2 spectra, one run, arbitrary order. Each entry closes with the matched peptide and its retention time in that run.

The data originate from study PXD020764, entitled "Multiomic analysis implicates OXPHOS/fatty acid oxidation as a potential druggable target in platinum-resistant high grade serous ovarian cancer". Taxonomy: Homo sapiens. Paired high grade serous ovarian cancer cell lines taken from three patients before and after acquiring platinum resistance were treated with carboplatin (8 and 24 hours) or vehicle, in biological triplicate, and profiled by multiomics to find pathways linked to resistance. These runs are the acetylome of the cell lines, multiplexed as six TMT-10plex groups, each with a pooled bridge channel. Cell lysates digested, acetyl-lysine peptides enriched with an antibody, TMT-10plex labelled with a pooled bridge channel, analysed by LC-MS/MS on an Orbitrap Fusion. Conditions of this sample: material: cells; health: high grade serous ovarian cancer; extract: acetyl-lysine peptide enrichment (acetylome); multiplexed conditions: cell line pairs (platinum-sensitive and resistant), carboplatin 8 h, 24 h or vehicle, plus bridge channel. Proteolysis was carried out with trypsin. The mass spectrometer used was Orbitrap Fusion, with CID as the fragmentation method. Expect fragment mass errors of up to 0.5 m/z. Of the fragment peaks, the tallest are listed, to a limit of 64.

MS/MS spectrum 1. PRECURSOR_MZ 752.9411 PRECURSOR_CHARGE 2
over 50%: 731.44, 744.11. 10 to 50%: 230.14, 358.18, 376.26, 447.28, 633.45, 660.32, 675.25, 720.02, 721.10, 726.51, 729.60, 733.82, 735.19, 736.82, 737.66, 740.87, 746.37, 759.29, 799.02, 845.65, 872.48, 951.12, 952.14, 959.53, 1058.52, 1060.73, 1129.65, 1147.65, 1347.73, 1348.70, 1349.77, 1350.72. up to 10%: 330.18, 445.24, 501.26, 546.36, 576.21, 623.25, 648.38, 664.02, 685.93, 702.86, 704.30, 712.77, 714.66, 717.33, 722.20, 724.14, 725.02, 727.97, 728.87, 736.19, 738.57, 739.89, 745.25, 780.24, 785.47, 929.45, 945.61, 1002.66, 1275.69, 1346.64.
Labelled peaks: 330.18 -> a1, 358.18 -> b1, 376.26 -> y1, 445.24 -> b2, 447.28 -> y2, 546.36 -> b3, 576.21 -> y3, 633.45 -> y4, 660.32 -> b4, 731.44 -> a5, 744.11 -> parent-H2O++, 746.37 -> y5, 759.29 -> b5, 845.65 -> y6, 872.48 -> b6, 929.45 -> b7, 959.53 -> y7, 1058.52 -> b8, 1060.73 -> y8, 1129.65 -> b9 or y9-H2O, 1147.65 -> y9
Best candidate: [+229.1629]-QSTNVLGEAK[+229.1629] [secure, 99%]
Eluted at 35.1 min

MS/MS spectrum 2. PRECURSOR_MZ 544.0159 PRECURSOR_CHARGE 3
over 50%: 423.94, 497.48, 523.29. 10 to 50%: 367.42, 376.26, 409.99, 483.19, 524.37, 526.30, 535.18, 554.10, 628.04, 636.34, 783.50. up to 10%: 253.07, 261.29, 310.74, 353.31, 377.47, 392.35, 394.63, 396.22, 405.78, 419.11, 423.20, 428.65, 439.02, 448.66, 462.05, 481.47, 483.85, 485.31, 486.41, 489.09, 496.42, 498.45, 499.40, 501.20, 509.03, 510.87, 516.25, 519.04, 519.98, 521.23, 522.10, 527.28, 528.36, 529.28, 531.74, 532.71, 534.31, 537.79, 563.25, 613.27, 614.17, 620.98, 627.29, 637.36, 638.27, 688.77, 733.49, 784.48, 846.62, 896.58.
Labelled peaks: 367.42 -> b5++, 376.26 -> y1, 423.94 -> b6++, 497.48 -> b7++, 523.29 -> y2, 524.37 -> y2 13C, 554.10 -> b8++, 563.25 -> b3, 627.29 -> b9++, 636.34 -> y3, 637.36 -> y3 13C, 733.49 -> b5, 783.50 -> y4, 784.48 -> y4 13C, 846.62 -> b6, 896.58 -> y5
Best candidate: [+229.1629]-PVHGLIFLFK[+229.1629] picked at isotope +1 [probable, 90%]
Eluted at 124.2 min